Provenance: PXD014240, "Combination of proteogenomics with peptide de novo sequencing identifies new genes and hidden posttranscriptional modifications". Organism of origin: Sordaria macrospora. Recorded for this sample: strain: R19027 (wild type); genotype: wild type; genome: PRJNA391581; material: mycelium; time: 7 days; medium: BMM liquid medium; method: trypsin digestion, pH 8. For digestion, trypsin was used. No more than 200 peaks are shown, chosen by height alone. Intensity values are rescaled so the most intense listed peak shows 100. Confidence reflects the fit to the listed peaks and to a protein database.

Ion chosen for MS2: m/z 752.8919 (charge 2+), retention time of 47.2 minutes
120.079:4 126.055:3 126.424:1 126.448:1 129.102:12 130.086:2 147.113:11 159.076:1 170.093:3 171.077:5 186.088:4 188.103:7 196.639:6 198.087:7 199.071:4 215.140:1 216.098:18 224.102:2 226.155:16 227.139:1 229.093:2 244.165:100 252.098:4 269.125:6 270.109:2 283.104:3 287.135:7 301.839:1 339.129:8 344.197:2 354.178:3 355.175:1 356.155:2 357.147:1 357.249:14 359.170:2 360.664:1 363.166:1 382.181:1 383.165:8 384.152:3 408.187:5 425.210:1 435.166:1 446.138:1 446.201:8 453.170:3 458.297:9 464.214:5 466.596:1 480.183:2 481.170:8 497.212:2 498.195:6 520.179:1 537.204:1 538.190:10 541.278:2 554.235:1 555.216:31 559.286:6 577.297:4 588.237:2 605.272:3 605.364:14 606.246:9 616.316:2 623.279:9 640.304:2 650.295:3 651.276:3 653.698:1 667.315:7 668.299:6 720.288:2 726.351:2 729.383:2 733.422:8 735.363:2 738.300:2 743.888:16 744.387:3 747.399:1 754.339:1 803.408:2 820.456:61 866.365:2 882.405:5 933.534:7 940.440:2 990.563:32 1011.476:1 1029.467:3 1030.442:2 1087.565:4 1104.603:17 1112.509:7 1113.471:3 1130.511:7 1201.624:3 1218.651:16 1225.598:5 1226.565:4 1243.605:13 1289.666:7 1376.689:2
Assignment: QSANNGISQFTLPK
Chance of being right: 99%
Calculated monoisotopic mass: 1503.7682 Da
Bond coverage: 12 of 13
Order not shown by the fragments: Q1-S2
Fragment assignments: y1 +K 147.113; y2 +P 244.165; y3 +L 357.249; y4 +T 458.297; y5 +F 605.364; y6 +Q 733.422; y7 +S 820.456; y8 +I 933.534; y9 +G 990.563; y10 +N 1104.603; y11 +N 1218.651; b2 +QS 216.098; b3 +A 287.135; y1-H2O 129.102; y1-NH3 130.086; y2-H2O 226.155; y2-NH3 227.139; y11-NH3 1201.624; b2-H2O 198.087; b2-NH3 199.071; b3-H2O 269.125; b3-NH3 270.109; b4-H2O 383.165; b4-NH3 384.152; b5-H2O 497.212; b5-NH3 498.195; b6-H2O 554.235; b6-NH3 555.216; b7-H2O 667.315; b7-NH3 668.299; b9-H2O 882.405; b10-H2O 1029.467; b11-H2O 1130.511; b12-H2O 1243.605; a2 188.103; precursor-H2O++ 743.888; SA internal 159.076; AN internal 186.088; TL internal 215.140; NN internal 229.093; SQF internal 363.166; SQFT internal 464.214; imm F 120.079; precursor-H2O++ isotope 744.387